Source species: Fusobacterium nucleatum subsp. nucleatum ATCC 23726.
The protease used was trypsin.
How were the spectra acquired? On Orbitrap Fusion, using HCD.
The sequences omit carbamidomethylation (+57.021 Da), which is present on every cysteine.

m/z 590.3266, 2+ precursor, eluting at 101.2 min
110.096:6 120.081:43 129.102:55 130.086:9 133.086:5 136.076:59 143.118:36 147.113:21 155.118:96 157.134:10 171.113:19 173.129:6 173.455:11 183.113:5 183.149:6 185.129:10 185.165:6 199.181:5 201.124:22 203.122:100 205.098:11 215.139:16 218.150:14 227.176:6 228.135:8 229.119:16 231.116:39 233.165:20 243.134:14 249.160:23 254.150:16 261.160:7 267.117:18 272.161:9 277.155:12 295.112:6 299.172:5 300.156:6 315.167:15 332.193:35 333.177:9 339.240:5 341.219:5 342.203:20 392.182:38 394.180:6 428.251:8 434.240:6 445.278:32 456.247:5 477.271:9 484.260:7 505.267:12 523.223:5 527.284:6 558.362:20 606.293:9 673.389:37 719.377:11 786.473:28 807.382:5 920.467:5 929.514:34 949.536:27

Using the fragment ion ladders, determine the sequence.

From precursor m/z 590.3266 and charge 2+, the neutral mass comes to 1178.639 Da.

y series | from C-terminus | start H2O + H+ (19.018):
y1 147.113: +128.095 = K
y2 218.150: +71.037 = A
y3 332.193: +114.043 = N
y4 445.278: +113.085 = L/I
y5 558.362: +113.084 = L/I
y6 673.389: +115.027 = D
y7 786.473: +113.084 = L/I
y8 949.536: +163.063 = Y
How far from the last y ion to MH+? 230.11 = perhaps E + T, or M + V (order unknown)

b-ion ladder, read starting at the N-terminus, from a single proton (1.007):
b2 231.116: +230.109 = perhaps E + T, or M + V (order unknown)
b3 394.180: +163.064 = Y

Together the steps give <230.109>YLDLLNAK, with each open stretch written as its mass. Each L may be isoleucine.

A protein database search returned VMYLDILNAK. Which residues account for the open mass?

The gap of 230.109 is VM, calculated 230.109.
Whole peptide: calculated 1178.637 Da, measured 1178.639.

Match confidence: 0.99
Matched peaks:
mz,ion
129.10,y1-H2O
130.09,y1-NH3
136.08,imm(Y)
147.11,y1
199.18,internal IL-CO
201.12,y2-NH3
203.12,a2
218.15,y2
227.18,internal IL
228.14,internal LN
229.12,internal LD
231.12,b2
249.16,internal YL-CO
267.12,internal MY-CO
277.16,internal YL
295.11,internal MY
299.17,internal LNA
315.17,y3-NH3
332.19,y3
341.22,internal ILN
342.20,internal LDI
392.18,internal YLD
394.18,b3
428.25,y4-NH3
445.28,y4
456.25,internal DILN
505.27,internal YLDI
523.22,internal MYLD
558.36,y5
673.39,y6
786.47,y7
949.54,y8